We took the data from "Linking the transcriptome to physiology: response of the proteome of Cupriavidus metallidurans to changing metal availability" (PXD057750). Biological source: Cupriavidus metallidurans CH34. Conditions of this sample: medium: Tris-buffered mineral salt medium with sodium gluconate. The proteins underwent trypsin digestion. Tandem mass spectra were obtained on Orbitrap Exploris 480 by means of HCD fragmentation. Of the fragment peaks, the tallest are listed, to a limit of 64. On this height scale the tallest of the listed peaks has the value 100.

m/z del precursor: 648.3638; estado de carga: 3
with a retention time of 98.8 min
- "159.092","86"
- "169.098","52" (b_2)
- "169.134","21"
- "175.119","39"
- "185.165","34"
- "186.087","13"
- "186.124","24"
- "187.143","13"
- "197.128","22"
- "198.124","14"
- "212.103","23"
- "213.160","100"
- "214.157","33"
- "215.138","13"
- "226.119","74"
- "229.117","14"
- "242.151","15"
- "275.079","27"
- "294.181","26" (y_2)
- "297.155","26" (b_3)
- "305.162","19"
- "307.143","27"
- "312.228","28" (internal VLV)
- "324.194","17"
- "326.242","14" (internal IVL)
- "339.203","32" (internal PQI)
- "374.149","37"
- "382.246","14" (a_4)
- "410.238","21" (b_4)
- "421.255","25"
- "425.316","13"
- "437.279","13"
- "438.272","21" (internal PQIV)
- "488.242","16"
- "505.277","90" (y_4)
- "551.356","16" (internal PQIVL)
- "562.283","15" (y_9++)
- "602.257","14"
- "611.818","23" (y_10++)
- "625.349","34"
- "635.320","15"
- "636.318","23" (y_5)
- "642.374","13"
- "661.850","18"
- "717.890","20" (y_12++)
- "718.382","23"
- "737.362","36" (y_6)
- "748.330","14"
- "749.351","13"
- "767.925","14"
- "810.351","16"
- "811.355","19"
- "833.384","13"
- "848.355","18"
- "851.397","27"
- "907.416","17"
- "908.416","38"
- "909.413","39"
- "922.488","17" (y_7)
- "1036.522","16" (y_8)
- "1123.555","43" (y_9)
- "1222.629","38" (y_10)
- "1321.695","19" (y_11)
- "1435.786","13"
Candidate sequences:
#1 APQIVLVVSNK[Carbamidomethyl]TMPNFK (probable, 90%)
PTMs: carbamidomethylation on K11
Chemical formula: C88H147N23O24S
Calculated monoisotopic mass: 1942.0710 Da
Explained intensity: 35%
Backbone bonds with an ion: 13 of 16
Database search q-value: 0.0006
Measured neutral mass: 1942.070 Da